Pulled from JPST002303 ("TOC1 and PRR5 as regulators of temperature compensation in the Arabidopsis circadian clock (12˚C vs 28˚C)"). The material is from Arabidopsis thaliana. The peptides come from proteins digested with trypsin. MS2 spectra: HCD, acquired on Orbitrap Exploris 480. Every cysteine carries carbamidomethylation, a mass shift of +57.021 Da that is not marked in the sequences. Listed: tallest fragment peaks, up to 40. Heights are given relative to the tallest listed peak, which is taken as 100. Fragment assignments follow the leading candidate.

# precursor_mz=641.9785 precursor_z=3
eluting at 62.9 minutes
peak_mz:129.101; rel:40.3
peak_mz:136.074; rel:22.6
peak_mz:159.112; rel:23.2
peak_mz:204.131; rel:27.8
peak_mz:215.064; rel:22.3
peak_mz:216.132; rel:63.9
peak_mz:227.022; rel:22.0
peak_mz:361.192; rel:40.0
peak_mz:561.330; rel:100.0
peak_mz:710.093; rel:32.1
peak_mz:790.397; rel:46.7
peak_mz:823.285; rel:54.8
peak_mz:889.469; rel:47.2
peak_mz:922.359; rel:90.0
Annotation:
204.131: y2 +GK
159.112: y3^2 +L
561.330: y5 +PF
790.397: y7 +ND
889.469: y8 +V
823.285: b6
922.359: b7 +V
129.101: y1-H2O
ID: M(ox)KECEEVIVNDPFLGK
Match confidence: 90%
Calculated mass: 1922.9118 Da; Intensity explained: 68%; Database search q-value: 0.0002; Source protein: Eukaryotic translation initiation factor 3 subunit E (TIF3E1, Q9C5Z3); Protein positions: 310-325; Organism: Arabidopsis thaliana